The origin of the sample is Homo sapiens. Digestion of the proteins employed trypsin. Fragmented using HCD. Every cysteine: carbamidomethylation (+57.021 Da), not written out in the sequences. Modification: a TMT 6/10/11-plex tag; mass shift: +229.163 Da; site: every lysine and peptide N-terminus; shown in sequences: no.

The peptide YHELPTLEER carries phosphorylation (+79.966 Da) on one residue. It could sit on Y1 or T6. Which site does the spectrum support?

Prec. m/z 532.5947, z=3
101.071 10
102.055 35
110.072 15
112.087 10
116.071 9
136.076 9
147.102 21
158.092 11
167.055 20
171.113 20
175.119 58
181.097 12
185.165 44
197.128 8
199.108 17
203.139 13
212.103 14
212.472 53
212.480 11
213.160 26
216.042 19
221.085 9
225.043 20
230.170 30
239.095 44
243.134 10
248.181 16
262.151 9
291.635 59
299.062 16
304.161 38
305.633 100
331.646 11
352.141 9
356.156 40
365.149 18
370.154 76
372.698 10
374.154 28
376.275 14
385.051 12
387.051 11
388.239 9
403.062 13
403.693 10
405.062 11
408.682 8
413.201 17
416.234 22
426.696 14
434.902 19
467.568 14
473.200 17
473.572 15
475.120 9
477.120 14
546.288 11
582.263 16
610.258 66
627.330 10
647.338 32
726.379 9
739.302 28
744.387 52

With the modification on Y1 there is a fit to b2²⁺ at 305.633, b3²⁺ at 370.154 and b2 at 610.258; with it on T6 there is not. With the modification at Y1, the peptide reads Y(ph)HELPTLEER.

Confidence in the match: firm
Assignments:
  305.63 b2²⁺
  370.15 b3²⁺
  610.26 b2
  175.12 y1
  744.39 y6
  304.16 y2
  102.06 imm E
  647.34 y5
  230.17 tag ion
  739.30 b3
  216.04 imm Y(ph)
  473.20 b1
  582.26 a2
  110.07 imm H
  426.70 b4²⁺
  546.29 y4
  158.09 y1-NH3
  372.70 y6²⁺
  112.09 imm R-NH3
  726.38 y6-H2O
  136.08 imm Y